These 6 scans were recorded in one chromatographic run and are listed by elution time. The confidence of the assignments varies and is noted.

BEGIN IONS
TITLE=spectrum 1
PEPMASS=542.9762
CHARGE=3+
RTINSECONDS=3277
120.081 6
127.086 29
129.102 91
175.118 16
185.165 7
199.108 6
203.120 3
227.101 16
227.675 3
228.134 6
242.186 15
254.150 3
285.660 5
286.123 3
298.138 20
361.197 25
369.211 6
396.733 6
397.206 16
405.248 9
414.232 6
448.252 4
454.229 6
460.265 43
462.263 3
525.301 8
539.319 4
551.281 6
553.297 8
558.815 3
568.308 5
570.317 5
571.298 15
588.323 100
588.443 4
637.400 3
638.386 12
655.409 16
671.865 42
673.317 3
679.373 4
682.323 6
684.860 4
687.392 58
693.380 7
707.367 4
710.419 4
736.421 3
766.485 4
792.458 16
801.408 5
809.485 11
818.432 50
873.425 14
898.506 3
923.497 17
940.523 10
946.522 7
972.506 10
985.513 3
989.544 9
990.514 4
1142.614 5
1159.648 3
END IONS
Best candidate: IKPEAVK(carb)MVQVWR
Reliability: 90%
Bonds covered: 10 of 12
Measured neutral mass: 1625.907 Da
Peak identities:
mz,ion
175.118,y1
199.108,internal PE-CO
227.101,internal PE
228.134,internal VQ
242.186,b2
298.138,internal PEA
361.197,y2
396.733,b7-NH3(2+)
397.206,internal PEAV
405.248,b7(2+)
460.265,y3
539.319,b5
568.308,internal PEAVK(carb)
570.317,y4-H2O
571.298,y4-NH3
588.323,y4
638.386,b6
684.860,y11-NH3(2+)
687.392,y5
792.458,b7-NH3
801.408,y6-NH3
809.485,b7
818.432,y6
923.497,b8-NH3
940.523,b8
972.506,y7-NH3
989.544,y7
1142.614,y9-NH3
1159.648,y9

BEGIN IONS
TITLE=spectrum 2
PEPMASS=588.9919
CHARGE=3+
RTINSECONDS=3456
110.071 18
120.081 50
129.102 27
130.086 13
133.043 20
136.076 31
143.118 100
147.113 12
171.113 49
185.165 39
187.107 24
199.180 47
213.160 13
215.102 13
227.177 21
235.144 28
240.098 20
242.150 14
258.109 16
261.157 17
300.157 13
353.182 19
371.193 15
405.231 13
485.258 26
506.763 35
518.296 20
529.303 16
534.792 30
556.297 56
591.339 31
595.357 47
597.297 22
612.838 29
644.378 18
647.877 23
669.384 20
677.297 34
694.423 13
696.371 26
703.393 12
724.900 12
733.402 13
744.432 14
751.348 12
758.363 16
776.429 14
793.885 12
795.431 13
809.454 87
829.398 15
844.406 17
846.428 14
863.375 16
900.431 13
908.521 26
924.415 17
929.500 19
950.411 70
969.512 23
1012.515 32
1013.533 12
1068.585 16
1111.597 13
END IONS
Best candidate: GLEQLLVGGSHLK(carb)ENK
Reliability: 55%
Other possibilities: something else 45%
Measured neutral mass: 1763.954 Da
Peak identities:
mz,ion
110.071,H immonium
129.102,y1-H2O
130.086,y1-NH3
143.118,a2
147.113,y1
171.113,b2
261.157,y2
300.157,b3
353.182,internal LEQ-H2O
371.193,internal LEQ
506.763,y9(2+)
556.297,y10(2+)
612.838,y11(2+)
669.384,y12(2+)
724.900,y13-NH3(2+)
733.402,y13(2+)
1012.515,y9
1111.597,y10

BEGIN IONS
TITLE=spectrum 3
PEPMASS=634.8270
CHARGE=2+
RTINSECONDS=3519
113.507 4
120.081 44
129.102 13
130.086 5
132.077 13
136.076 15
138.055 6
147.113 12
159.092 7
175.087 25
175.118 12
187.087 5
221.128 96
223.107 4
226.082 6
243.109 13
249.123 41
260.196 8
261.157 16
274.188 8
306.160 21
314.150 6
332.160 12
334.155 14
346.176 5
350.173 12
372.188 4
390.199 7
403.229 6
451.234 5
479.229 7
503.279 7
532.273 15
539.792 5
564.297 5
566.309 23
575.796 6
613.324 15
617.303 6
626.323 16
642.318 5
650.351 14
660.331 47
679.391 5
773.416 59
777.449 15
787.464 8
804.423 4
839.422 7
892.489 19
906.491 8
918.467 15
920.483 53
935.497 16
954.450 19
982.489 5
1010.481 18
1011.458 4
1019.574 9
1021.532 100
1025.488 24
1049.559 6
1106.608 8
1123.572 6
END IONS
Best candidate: FWNK(carb)FLENK
Reliability: 75%
Other possibilities: something else 25%
Measured neutral mass: 1267.639 Da
Peak identities:
mz,ion
120.081,F immonium
129.102,y1-H2O
130.086,y1-NH3
147.113,y1
159.092,W immonium
261.157,y2
306.160,a2
334.155,b2
372.188,y3-H2O
390.199,y3
503.279,y4
650.351,y5
804.423,y6-NH3
918.467,y7-NH3
935.497,y7

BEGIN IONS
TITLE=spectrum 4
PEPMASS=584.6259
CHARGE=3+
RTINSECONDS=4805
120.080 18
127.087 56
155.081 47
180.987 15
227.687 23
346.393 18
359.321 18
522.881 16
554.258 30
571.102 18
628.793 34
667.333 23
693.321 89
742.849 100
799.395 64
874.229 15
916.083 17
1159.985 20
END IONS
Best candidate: GPIVESYIGFIESYR with a sodium ion in place of a proton (+21.982 Da); the site is not settled
Reliability: 40%
Other possibilities: something else 60%
Measured neutral mass: 1750.856 Da
Peak identities:
mz,ion
120.080,F immonium
127.087,a2
155.081,b2
554.258,y4
667.333,y5
693.321,y11(2+)
742.849,y12(2+)
799.395,y13(2+)

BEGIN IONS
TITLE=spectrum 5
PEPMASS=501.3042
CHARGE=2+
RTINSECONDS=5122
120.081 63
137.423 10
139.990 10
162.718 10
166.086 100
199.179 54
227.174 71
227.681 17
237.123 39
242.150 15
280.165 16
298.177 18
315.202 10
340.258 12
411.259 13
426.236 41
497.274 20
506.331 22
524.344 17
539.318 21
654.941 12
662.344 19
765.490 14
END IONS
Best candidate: LLLPSLQAF
Reliability: 99%
Bonds covered: 5 of 8
Measured neutral mass: 1000.594 Da
Peak identities:
mz,ion
120.081,F immonium
166.086,y1
199.179,a2
227.174,b2
237.123,y2
242.150,internal LQ
280.165,internal LPS-H2O
298.177,internal LPS
340.258,b3
411.259,internal LLPS
426.236,internal PSLQ
497.274,internal PSLQA
506.331,b5-H2O
524.344,b5
662.344,y6
765.490,b7

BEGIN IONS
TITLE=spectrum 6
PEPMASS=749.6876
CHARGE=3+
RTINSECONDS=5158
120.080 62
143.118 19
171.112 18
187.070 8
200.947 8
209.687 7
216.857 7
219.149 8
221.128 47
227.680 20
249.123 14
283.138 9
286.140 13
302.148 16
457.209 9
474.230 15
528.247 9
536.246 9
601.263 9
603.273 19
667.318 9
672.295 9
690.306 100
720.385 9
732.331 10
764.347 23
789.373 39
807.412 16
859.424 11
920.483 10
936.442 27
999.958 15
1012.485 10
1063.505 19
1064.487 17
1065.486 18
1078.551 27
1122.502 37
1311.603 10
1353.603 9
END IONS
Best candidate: TFPGFFSPMLGEFVSET(-h2o)ESR
Reliability: 20%
Other possibilities: TFPGFFSPMLGEFVSETES(-h2o)R 10%; TFPGFFSPMLGEFVSETE(-h2o)SR 10%; something else 60%
Same sequence; the site is what is uncertain.
Measured neutral mass: 2246.041 Da
Peak identities (best match):
mz,ion
120.080,F immonium
143.118,internal LG-CO
171.112,internal LG
187.070,internal GE
221.128,a2
249.123,b2
302.148,internal FPG
457.209,y4-NH3
474.230,y4
528.247,internal PMLGE
536.246,internal PGFFS
603.273,y5
672.295,y6-H2O
690.306,y6
789.373,y7
936.442,y8
999.958,y18(2+)
1064.487,y19-H2O(2+)
1065.486,y9
1122.502,y10
1311.603,b12

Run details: This sample is of Homo sapiens origin. The sample: material: colon biopsy tissue; clinical group: severe ulcerative colitis; treatment: none (no infliximab history). Enzymatic digestion was performed using trypsin. These are HCD spectra acquired on Orbitrap Exploris 480.